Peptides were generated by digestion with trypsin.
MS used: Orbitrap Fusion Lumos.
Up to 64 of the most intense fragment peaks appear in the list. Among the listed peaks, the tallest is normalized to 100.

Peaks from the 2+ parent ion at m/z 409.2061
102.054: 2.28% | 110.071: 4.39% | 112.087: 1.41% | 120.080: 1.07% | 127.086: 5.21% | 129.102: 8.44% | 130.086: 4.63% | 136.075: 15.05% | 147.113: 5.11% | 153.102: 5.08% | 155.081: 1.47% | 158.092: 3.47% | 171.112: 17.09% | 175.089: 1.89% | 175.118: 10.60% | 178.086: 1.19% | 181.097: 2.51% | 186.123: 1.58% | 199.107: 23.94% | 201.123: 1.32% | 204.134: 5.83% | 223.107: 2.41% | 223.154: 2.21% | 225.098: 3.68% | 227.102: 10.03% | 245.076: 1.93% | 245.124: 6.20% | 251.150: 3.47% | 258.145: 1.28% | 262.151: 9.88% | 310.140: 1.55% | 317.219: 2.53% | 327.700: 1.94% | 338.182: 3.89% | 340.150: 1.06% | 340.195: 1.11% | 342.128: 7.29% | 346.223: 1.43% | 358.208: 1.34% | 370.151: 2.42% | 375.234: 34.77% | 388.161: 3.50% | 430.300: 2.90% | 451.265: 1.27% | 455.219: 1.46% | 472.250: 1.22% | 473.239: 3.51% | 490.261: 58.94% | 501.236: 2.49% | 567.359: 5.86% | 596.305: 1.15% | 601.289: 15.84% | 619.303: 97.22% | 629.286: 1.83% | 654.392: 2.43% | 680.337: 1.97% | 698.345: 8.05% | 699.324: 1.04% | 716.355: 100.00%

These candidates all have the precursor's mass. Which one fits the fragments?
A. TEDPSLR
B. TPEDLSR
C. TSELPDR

Best fit: B
Matched b and y fragment ions: 3 for A, 7 for B and 2 for C.

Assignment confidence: almost certain
Fragment ions: 102.054 [imm(E)], 112.087 [imm(R-NH3)], 158.092 [y1-NH3], 171.112 [a2], 175.118 [y1], 181.097 [b2-H2O], 199.107 [b2], 201.123 [internal LS], 227.102 [internal PE], 245.076 [internal ED], 245.124 [y2-NH3], 262.151 [y2], 310.140 [b3-H2O], 342.128 [internal PED], 358.208 [y3-NH3], 375.234 [y3], 472.250 [y4-H2O], 473.239 [y4-NH3], 490.261 [y4], 601.289 [y5-H2O], 619.303 [y5], 698.345 [y6-H2O], 699.324 [y6-NH3], 716.355 [y6]